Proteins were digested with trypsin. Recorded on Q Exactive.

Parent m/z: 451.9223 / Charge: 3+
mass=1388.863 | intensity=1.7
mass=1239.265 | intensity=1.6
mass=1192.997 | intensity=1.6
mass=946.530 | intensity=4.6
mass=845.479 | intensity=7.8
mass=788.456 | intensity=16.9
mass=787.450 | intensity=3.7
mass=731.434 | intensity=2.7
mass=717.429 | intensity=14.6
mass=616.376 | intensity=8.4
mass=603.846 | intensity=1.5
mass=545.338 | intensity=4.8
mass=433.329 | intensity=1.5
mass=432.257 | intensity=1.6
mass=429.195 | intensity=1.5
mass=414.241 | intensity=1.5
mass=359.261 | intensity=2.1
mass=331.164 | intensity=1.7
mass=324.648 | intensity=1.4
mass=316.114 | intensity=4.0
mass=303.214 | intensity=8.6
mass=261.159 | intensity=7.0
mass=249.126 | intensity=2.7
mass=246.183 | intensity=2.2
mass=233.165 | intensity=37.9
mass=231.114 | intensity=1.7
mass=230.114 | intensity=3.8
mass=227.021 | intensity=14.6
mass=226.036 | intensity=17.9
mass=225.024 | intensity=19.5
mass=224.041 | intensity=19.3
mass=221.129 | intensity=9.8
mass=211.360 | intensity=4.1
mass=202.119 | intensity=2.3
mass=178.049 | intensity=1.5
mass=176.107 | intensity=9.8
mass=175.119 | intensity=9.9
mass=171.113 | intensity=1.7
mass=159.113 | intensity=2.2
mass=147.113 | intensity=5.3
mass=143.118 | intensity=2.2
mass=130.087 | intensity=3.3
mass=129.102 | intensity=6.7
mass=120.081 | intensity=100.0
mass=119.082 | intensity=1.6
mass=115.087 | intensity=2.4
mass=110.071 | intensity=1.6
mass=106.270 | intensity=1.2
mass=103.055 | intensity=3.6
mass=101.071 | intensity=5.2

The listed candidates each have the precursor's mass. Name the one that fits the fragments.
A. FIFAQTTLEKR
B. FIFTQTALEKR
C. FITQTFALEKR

Answer: B

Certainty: high
Peak labels: y1 = 175.119, y2 = 303.214, y3 = 432.257, y4 = 545.338, y5 = 616.376, y6 = 717.429, y7 = 845.479, y8 = 946.530, y10²⁺ = 603.846, b2 = 261.159, y3-H2O = 414.241, a2 = 233.165, internal TQ-CO = 202.119, internal TQ = 230.114, immonium Q = 101.071, immonium F = 120.081